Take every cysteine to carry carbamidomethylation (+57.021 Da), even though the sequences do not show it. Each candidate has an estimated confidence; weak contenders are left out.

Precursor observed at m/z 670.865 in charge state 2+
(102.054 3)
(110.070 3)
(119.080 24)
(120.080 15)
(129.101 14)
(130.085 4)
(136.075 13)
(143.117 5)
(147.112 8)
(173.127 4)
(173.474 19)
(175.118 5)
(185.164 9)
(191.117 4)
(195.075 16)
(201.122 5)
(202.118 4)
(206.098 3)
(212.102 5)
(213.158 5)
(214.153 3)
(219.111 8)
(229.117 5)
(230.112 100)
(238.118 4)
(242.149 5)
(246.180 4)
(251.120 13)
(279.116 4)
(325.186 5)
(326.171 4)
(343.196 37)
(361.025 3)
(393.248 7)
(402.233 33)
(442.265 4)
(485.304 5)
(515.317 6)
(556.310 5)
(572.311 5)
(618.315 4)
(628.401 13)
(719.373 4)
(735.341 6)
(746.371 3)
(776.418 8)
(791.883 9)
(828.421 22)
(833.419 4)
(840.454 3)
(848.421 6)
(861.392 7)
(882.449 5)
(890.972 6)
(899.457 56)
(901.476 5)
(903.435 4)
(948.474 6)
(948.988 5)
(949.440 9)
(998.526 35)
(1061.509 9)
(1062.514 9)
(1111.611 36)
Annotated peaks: y1 at 147.112, y2 at 246.180, y3 at 393.248, y4 at 556.310, y7 at 828.421, y8 at 899.457, y9 at 998.526, y10 at 1111.611, b2 at 230.112, b3 at 343.196, b4 at 442.265, b9 at 948.474, y1-H2O at 129.101, y1-NH3 at 130.085, b2-H2O at 212.102, b3-H2O at 325.186, b3-NH3 at 326.171, a2 at 202.118, internal LV-CO at 185.164, internal LV at 213.158, internal QL-CO at 214.153, internal QL at 242.149, imm F at 120.080, imm Y at 136.075
Best hit: TQLVAGTNYFVK [high]
Elemental formula: C62H97N15O18 | Monoisotopic mass: 1339.7136 Da | Neutral mass: 1339.715 Da

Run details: The sample analysed here came from Labeo rohita. Sample conditions: material: intestine tissue; treatment: vehicle (PBS injection); time: 48 hours post infection. The enzyme used for digestion was trypsin. The spectra come from Orbitrap Fusion, and fragmentation was by HCD.